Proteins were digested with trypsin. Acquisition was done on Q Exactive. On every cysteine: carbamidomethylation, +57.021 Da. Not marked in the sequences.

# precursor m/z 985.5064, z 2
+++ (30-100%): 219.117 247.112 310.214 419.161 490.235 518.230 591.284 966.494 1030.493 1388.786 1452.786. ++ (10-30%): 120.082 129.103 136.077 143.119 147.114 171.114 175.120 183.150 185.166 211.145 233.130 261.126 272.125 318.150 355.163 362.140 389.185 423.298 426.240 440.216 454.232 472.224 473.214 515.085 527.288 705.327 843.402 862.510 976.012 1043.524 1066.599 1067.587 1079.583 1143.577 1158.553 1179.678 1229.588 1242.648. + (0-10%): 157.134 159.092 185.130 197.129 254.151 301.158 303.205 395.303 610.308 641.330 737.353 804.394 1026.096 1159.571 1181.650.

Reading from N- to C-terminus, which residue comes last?
Lysine, K.

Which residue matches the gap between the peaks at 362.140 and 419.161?
It works out to 57.021, which fits glycine (G) (residue mass 57.021).

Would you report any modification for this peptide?
Yes, oxidation on M1 and oxidation on M17.

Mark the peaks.
147.114 -> y1+ +K; 591.284 -> y5+; 705.327 -> y6+ +N; 804.394 -> y7+ +V; 1030.493 -> y9+ +PE; 1143.577 -> y10+ +I; 1242.648 -> y11+ +V; 1452.786 -> y13+ +PL; 247.112 -> b2+ +M(+15.99)V; 362.140 -> b3+ +D; 419.161 -> b4+ +G; 518.230 -> b5+ +V; 129.103 -> y1-H2O+; 527.288 -> y5-CH4SO+; 641.330 -> y6-CH4SO+; 966.494 -> y9-CH4SO+; 1079.583 -> y10-CH4SO+; 1388.786 -> y13-CH4SO+; 355.163 -> b4-CH4SO+; 454.232 -> b5-CH4SO+; 219.117 -> a2+; 490.235 -> a5+; 254.151 -> int GVP; 272.125 -> int VDG; 310.214 -> int VPL; 423.298 -> int PLVI; 440.216 -> int PEVN

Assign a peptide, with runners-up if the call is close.
1) M(+15.99)VDGVPLVIPEVNPEAM(+15.99)K - 0.99